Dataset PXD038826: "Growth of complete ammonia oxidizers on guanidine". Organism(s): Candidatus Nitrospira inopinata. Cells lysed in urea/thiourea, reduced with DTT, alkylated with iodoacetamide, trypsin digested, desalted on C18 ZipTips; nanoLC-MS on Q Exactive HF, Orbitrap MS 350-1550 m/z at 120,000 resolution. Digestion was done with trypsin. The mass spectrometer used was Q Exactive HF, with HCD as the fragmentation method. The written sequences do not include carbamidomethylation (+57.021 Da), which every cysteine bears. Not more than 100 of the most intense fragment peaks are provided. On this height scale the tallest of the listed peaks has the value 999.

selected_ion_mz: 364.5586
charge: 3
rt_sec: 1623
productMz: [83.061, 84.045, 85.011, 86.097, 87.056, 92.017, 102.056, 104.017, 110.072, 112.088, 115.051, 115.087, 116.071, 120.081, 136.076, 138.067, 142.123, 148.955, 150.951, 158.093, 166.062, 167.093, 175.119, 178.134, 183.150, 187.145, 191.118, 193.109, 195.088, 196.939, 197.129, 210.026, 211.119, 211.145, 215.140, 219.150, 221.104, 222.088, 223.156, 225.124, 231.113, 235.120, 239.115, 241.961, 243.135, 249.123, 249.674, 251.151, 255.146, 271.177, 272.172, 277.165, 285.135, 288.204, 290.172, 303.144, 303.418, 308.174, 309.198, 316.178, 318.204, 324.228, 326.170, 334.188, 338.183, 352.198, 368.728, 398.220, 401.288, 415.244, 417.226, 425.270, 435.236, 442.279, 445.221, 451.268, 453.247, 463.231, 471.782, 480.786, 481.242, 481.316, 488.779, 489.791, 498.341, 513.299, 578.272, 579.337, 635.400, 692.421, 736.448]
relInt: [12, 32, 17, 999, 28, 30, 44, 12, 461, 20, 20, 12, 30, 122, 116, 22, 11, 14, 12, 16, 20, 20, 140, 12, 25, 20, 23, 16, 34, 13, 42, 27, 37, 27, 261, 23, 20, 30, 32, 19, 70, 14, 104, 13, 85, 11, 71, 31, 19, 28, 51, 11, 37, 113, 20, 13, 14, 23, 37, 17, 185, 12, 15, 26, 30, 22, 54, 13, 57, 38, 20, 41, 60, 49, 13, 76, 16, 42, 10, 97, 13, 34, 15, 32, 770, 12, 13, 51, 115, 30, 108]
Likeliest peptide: IELTHPLIR [about even]; or IELTHPLLR [about even]
The I/L forms fit the peaks equally well.
Fragment ions (first sequence): imm(L/I) 86.097 | y4 498.341 | imm(H) 110.072 | a2 215.140 | y5^2 318.204 | y1 175.119 | y5 635.400 | y2 288.204 | y6 736.448 | int. TH 239.115 | y8-H2O^2 480.786 | b2 243.135 | y4^2 249.674 | y3 401.288 | y6^2 368.728 | imm(E) 102.056 | y7^2 425.270 | int. TH-CO 211.119 | y4-NH3 481.316 | y8^2 489.791 | imm(E-H2O) 84.045 | y2-NH3 271.177 | int. PL 211.145 | int. LTH-H2O 334.188 | int. PL-CO 183.150 | int. LTH 352.198 | int. TH-H2O 221.104 | imm(R-NH3) 112.088 | b2-H2O 225.124 | y1-NH3 158.093 | int. HP 235.120 | int. ELTH 481.242 | int. PLI 324.228